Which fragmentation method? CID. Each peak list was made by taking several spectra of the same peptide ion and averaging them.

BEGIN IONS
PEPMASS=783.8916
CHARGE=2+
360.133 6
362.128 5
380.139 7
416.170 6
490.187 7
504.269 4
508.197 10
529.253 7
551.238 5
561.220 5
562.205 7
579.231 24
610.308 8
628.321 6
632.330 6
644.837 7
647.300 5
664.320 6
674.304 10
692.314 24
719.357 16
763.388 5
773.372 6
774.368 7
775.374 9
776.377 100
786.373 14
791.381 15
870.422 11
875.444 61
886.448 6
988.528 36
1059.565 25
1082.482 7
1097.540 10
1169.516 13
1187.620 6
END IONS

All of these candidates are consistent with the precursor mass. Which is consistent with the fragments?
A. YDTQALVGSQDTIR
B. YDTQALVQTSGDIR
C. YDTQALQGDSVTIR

Choose A, YDTQALVGSQDTIR. Matches (b and y ions) = 14 for A, 11 for B and 9 for C.

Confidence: near certain
Fragment ions:
504.269,y4
632.330,y5
719.357,y6
776.377,y7
875.444,y8
988.528,y9
1059.565,y10
1187.620,y11
644.837,y12(2+)
380.139,b3
508.197,b4
579.231,b5
692.314,b6
791.381,b7
362.128,b3-H2O
490.187,b4-H2O
561.220,b5-H2O
562.205,b5-NH3
674.304,b6-H2O
773.372,b7-H2O
551.238,a5
664.320,a6
763.388,a7
416.170,internal DTQA